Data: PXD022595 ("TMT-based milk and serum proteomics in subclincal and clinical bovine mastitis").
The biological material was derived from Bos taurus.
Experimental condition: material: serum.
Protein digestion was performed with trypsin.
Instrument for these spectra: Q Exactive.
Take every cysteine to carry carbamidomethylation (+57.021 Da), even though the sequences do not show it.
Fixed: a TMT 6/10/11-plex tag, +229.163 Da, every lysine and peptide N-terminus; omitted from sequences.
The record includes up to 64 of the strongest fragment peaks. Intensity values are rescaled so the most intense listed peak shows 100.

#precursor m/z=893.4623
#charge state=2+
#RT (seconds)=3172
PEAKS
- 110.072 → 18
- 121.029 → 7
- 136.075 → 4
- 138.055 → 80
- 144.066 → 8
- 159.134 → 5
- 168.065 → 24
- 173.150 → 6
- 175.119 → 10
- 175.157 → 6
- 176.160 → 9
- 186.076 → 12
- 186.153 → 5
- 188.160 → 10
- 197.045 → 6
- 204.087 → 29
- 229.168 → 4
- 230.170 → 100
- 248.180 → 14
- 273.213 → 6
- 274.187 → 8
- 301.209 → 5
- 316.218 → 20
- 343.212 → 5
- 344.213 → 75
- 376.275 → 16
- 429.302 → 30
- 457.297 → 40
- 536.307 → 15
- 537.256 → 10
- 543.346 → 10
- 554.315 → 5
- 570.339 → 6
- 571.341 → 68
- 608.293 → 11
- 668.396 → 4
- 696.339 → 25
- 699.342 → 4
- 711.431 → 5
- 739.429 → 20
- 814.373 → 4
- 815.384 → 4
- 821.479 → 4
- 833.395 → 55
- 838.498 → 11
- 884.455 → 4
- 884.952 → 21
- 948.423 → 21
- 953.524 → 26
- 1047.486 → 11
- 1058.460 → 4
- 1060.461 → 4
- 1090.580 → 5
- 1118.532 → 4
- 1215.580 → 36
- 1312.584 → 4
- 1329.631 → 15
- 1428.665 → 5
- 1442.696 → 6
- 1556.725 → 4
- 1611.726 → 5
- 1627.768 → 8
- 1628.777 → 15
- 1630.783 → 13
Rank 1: NINPAVDHCCK (99%)
Mods: only the fixed ones; Theoretical neutral mass: 1784.9068 Da; Matched intensity: 67%; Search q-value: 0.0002; Protein: Afamin (AFM, G3MYZ3); Organism: Bos taurus; Measured neutral mass: 1784.910 Da; Order taken from the database: none
Labelled peaks: {"immonium H": 110.072, "whole tag": 230.170, "a1": 316.218, "b1": 344.213, "y1": 376.275, "a2": 429.302, "b2": 457.297, "y2": 536.307, "a3": 543.346, "b3-NH3": 554.315, "b3": 571.341, "y8++": 608.293, "b4": 668.396, "y3": 696.339, "a5": 711.431, "b5": 739.429, "y4-H2O": 815.384, "b6-NH3": 821.479, "y4": 833.395, "b6": 838.498, "p-H2O++": 884.455, "p-NH3++": 884.952, "y5": 948.423, "b7": 953.524, "y6": 1047.486, "b8": 1090.580, "y7": 1118.532, "y8": 1215.580, "y9-NH3": 1312.584, "y9": 1329.631, "y10": 1442.696}